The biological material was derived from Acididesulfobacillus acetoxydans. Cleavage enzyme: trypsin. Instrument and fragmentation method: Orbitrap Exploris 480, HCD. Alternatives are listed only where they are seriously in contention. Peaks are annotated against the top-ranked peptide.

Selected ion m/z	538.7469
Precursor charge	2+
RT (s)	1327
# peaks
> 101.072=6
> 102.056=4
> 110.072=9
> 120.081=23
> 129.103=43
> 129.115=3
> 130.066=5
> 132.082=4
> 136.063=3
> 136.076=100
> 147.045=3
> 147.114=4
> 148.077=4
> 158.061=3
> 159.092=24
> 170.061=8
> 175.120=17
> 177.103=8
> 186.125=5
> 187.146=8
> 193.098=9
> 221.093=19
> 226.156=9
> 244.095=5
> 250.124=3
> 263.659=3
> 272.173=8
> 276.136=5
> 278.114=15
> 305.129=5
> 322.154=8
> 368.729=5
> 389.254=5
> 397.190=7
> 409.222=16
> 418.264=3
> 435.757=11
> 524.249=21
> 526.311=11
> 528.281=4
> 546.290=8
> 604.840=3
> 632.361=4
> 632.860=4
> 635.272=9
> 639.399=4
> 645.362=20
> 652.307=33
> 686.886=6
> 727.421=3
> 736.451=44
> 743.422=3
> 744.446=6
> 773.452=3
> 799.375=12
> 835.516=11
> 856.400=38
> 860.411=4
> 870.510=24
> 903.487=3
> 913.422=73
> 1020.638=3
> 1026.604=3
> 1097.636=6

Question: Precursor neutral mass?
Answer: Multiplying (m/z − 1.00728) by 2 gives a neutral mass of 1075.479 Da.

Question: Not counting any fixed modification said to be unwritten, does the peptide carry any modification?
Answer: No.

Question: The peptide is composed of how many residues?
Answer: It contains 9 residues.

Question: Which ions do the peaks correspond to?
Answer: immonium Q = 101.072, immonium F = 120.081, immonium R = 129.115, immonium Y = 136.076, y1 = 175.120, a2 = 193.098, b2 = 221.093, QD internal = 244.095, FQ internal = 276.136, b3 = 278.114, y3 = 409.222, y4 = 524.249, y5 = 652.307, y6 = 799.375, y7 = 856.400, y8 = 913.422

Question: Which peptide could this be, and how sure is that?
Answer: YGGFQDSFR (high, 99%)
Likely interfering peptide: KLFQAGVPKVEIER (3+), giving b3 = 389.254, y4 = 546.290, y5 = 645.362, b7 = 744.446, y6 = 773.452, y7 = 870.510, y9 = 1026.604, y10 = 1097.636